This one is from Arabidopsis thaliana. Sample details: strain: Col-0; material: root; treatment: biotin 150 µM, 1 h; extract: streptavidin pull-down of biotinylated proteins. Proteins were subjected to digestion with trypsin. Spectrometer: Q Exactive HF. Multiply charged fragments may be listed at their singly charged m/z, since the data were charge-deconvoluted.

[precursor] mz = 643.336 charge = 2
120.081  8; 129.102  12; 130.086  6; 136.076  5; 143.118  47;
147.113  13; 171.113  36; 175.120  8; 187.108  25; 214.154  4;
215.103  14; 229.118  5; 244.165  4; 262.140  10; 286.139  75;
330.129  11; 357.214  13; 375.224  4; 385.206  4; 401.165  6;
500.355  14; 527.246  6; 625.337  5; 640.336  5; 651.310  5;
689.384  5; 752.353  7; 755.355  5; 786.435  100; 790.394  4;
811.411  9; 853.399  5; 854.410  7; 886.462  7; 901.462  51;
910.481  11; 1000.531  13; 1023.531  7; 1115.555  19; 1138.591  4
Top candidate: GLDVDPTNE(me)ALK
Estimated confidence: strong
Other candidates: none
Modified residues: methylation on E9; Molecular formula: C55H92N14O21; Monoisotopic mass: 1284.6561 Da; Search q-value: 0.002; Stretches of unproven order: G1-L2, T7-L11
Fragment annotation: 129.102 (y1-H2O+) | 130.086 (y1-NH3+) | 143.118 (a2+) | 147.113 (y1+) | 171.113 (b2+) | 187.108 (DV-CO internal) | 215.103 (DV internal) | 229.118 (LD internal) | 286.139 (b3+) | 330.129 (DVD internal) | 357.214 (a4+) | 385.206 (b4+) | 527.246 (PTNE(me)A internal) | 689.384 (y6+) | 786.435 (y7+) | 901.462 (y8+) | 1000.531 (y9+) | 1115.555 (y10+)